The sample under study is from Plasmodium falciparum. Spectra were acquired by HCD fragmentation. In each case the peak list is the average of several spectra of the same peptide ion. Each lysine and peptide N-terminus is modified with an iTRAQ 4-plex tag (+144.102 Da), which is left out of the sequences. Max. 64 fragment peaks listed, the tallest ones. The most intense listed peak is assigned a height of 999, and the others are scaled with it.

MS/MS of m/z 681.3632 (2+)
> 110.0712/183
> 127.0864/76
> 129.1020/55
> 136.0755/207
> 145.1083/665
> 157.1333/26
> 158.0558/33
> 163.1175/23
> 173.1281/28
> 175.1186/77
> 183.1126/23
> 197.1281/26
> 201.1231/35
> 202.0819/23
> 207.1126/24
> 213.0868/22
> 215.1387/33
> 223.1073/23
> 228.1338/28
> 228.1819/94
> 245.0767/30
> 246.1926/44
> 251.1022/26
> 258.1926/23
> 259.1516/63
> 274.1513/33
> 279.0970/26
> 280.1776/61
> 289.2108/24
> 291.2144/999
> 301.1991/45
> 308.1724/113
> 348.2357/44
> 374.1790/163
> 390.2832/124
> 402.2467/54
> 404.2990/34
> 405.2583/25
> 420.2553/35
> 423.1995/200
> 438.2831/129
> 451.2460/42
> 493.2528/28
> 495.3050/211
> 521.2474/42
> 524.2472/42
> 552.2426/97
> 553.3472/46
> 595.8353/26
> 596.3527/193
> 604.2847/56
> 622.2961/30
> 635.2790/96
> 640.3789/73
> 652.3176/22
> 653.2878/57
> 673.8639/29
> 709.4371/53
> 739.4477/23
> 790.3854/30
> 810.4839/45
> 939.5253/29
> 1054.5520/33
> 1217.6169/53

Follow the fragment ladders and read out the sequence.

The precursor has m/z 681.3632 and charge 2+, which gives a neutral mass of 1360.712 Da.

Stepping through the y ions from the C-terminus, beginning from water plus a proton (19.018):
y1 291.2144: +272.1966 = K(+144.10)
y2 438.2831: +147.0687 = F
y3 495.3050: +57.0219 = G
y4 596.3527: +101.0477 = T
y5 709.4371: +113.0844 = L/I
y6 810.4839: +101.0468 = T
y7 939.5253: +129.0414 = E
y8 1054.5520: +115.0267 = D
Gap from the last y ion to MH+: 307.17 = Y with the terminal +144.10

b series, N-terminal end first, starting from the mass of a proton (1.007):
b1 308.1724: +307.1651 = Y with the terminal +144.10
b2 423.1995: +115.0271 = D
b3 552.2426: +129.0431 = E
b4 653.2878: +101.0452 = T

The assignment is YDETLTGFK, and calculation gives its mass as 1360.712 Da. Note that the steps do not separate L from I.

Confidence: 0.99
Peak identities:
| m/z | ion |
|---|---|
| 136.08 | immonium Y |
| 145.11 | tag ion |
| 197.13 | internal TL-H2O |
| 215.14 | internal TL |
| 245.08 | internal DE |
| 280.18 | a(1)+ |
| 291.21 | y(1)+ |
| 308.17 | b(1)+ |
| 423.20 | b(2)+ |
| 438.28 | y(2)+ |
| 495.31 | y(3)+ |
| 524.25 | a(3)+ |
| 552.24 | b(3)+ |
| 596.35 | y(4)+ |
| 635.28 | b(4)-H2O+ |
| 653.29 | b(4)+ |
| 709.44 | y(5)+ |
| 810.48 | y(6)+ |
| 939.53 | y(7)+ |
| 1054.55 | y(8)+ |